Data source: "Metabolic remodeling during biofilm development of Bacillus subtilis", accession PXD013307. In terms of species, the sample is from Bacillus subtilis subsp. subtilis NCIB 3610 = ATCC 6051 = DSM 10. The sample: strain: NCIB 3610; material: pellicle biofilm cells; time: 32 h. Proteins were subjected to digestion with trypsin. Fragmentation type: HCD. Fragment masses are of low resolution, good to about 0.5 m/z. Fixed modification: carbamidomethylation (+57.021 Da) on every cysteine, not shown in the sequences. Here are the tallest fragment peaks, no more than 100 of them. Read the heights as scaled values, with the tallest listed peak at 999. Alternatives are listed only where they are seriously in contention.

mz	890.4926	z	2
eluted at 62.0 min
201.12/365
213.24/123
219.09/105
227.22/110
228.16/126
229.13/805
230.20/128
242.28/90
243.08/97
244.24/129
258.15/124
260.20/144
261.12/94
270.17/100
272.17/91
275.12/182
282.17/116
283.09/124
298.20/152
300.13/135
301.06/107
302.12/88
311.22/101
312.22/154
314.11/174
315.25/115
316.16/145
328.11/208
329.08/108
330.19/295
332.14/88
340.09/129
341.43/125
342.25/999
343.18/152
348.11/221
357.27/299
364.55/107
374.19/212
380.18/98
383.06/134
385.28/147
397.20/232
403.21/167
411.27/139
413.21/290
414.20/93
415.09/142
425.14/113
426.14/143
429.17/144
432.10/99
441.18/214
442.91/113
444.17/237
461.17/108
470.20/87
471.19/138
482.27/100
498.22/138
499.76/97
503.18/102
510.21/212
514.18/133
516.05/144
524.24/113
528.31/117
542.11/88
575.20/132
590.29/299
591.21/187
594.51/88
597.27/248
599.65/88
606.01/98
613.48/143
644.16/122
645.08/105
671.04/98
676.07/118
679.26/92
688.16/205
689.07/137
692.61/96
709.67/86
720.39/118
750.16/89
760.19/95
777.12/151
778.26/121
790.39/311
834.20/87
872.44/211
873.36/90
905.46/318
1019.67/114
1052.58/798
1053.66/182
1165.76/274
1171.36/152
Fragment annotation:
a2	201.12
b2	229.13
y2-NH3	258.15
y2	275.12
a3	314.11
b3	342.25
y3	374.19
a4	413.21
b4	441.18
b5-H2O	510.21
b5	528.31
y5	590.29
b6-H2O	597.27
y7	790.39
y8	905.46
y9	1052.58
y9 13C	1053.66
Hits:
1. IDLVSSIFDSISEVKK [99%]
Monoisotopic mass: 1778.9666 Da
Matched intensity: 35%
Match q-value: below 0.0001
Measured neutral mass: 1778.971 Da
Residues whose order the peaks leave open: I1-D2, S6-I7, S10-I11, S12-E13